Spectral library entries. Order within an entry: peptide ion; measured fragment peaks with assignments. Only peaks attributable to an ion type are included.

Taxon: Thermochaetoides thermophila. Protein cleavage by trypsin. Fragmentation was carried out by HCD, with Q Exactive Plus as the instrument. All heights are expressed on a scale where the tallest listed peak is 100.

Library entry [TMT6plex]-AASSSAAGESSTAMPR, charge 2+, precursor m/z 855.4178
230.169 100 = intact tag
255.144 33 = y2-NH3
273.212 29 = a1
301.206 40 = b1
344.247 22 = a2
372.243 18 = b2
386.182 20 = y3-NH3
459.276 38 = b3
633.333 24 = b5
704.376 34 = b6
775.414 33 = b7
846.413 65 = p-H2O^2+
935.418 21 = y9
936.423 22 = y9 M+1
961.472 40 = b9
1006.454 28 = y10
1077.502 41 = y11
1164.533 27 = y12
1251.564 29 = y13
1307.626 23 = b13
1338.586 38 = y14
1409.629 46 = y15
1410.633 55 = y15 M+1
1438.668 29 = b14
Confidence: 99%

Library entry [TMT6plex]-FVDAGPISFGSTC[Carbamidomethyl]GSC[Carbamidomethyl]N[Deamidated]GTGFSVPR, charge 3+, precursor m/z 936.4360
120.080 28 = immonium F
133.042 7 = immonium C(cam)
175.118 12 = y1
230.169 12 = intact tag
255.144 11 = y2-NH3
272.170 73 = y2
371.238 15 = y3
377.238 9 = b1
458.271 28 = y4
591.331 36 = b3
662.363 31 = b4
719.391 100 = b5
763.410 10 = y7
816.438 8 = b6
820.427 52 = y8
901.532 17 = a7
917.454 6 = y9-H2O
929.529 38 = b7
988.567 7 = a8
998.551 31 = b8-H2O
1016.554 22 = b8
1095.485 12 = y10
1145.626 8 = b9-H2O
1182.527 10 = y11
1183.522 13 = y11 M+1
1220.649 12 = b10
1221.652 13 = b10 M+1
1239.538 30 = y12
1382.535 7 = y13-NH3
1399.573 8 = y13
Confidence: 99%

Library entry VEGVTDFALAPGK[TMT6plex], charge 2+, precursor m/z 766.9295
120.081 4 = immonium F
201.123 5 = a2
229.118 9 = b2
230.170 25 = intact tag
286.139 16 = b3
334.138 3 = DFA internal
364.150 4 = TDF internal
376.275 18 = y1
433.296 5 = y2
435.186 3 = TDFA internal
530.349 100 = y3
601.386 43 = y4
714.470 21 = y5
785.506 13 = y6
932.575 6 = y7
1047.601 7 = y8
1148.652 8 = y9
Confidence: 99%